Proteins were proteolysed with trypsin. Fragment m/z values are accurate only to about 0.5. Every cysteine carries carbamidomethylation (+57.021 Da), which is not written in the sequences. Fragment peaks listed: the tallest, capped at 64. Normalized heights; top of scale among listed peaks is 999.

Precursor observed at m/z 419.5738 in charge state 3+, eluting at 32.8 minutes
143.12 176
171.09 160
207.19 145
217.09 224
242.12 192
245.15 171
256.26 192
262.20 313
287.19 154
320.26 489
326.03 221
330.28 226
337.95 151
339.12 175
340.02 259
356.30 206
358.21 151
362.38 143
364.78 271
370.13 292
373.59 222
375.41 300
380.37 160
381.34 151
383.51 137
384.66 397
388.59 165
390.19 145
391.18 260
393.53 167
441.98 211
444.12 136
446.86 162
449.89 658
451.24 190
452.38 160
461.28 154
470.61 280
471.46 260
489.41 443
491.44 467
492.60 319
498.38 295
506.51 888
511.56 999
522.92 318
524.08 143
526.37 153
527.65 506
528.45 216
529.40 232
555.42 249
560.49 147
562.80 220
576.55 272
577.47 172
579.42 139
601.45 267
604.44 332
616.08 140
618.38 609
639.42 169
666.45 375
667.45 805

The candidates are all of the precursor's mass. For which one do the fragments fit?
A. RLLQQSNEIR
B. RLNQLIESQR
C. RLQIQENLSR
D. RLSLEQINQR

RLQIQENLSR, option C.

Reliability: 0.99
Interpreted peaks: b4 at 511.56; y5 at 618.38; b5^2 at 320.26; y4 at 489.41; b6^2 at 384.66; y2 at 262.20; y3 at 375.41; b8^2 at 498.38; b7^2 at 441.98; b5 at 639.42; b3-H2O at 380.37